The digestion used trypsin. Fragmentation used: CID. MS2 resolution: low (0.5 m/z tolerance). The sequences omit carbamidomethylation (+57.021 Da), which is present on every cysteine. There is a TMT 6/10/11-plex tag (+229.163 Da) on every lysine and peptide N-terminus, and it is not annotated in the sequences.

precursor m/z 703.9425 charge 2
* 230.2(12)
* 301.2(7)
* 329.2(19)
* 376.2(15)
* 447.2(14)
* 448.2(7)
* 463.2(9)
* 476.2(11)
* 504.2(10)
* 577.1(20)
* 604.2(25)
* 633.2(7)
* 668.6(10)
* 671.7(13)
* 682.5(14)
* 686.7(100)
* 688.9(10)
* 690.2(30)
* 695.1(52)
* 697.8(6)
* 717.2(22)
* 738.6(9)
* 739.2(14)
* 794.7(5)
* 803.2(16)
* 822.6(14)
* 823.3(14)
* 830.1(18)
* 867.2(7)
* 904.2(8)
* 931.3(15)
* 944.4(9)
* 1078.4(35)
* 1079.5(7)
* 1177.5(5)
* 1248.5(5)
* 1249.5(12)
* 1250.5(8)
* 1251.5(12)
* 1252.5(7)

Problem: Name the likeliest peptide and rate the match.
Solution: VFQILNSK (high)

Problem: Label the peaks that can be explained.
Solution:
| m/z | ion |
|---|---|
| 695.1 | precursor-H2O^2 |
| 1078.4 | y7 |
| 690.2 | y4 |
| 604.2 | b3 |
| 717.2 | b4 |
| 577.1 | y3 |
| 329.2 | b1 |
| 803.2 | y5 |
| 931.3 | y6 |
| 376.2 | y1 |
| 476.2 | b2 |
| 944.4 | b6 |
| 463.2 | y2 |
| 1079.5 | y7 iso1 |
| 301.2 | a1 |

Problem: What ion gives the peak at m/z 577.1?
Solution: That peak, m/z 577.1, is y3: the last 3 residues (NSK), charge 1+.

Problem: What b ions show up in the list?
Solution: b1, b2, b3, b4 and b6.

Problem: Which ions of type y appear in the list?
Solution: y1, y2, y3, y4, y5, y6 and y7.